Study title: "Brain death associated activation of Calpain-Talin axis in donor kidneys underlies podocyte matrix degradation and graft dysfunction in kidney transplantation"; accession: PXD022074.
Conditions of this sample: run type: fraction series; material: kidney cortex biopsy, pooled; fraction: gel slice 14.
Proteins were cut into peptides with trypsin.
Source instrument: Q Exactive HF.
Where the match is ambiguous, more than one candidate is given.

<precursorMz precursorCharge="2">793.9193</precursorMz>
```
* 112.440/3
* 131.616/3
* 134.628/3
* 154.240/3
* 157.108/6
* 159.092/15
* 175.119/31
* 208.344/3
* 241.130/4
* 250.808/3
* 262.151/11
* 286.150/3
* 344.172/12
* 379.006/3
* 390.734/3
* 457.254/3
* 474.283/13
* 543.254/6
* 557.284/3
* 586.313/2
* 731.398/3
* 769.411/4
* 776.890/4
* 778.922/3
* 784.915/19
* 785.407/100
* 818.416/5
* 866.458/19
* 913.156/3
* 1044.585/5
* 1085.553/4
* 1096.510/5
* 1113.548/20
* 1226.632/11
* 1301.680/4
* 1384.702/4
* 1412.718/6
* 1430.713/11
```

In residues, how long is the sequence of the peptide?
Residue count: 12.

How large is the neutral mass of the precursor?
1585.824 Da, obtained as 2 × (m/z − 1.00728).

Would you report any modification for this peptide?
No reportable modification.

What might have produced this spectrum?
REQELLSQELWR (prob. 0.99)

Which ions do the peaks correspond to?
prec-NH3++ at 785.41, y_1 at 175.12, b_9 at 1113.55, prec-H2O++ at 784.92, imm. W at 159.09, y_3 at 474.28, y_2-NH3 at 344.17, b_10 at 1226.63, y_11 at 1430.71, b_11 at 1412.72, y_1-H2O at 157.11, b_4 at 543.25, y_6 at 818.42, y_8 at 1044.59, b_9-NH3 at 1096.51, b_6 at 769.41, y_10 at 1301.68, a_9 at 1085.55, b_2 at 286.15, y_5 at 731.40, y_3-NH3 at 457.25, b_9++ at 557.28

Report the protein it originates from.
Hydroxyproline dehydrogenase (PRODH2, Q9UF12), residues 438 to 449.

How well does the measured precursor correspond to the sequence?
Referenced to the computed m/z of 793.9179, the error is +1.8 ppm.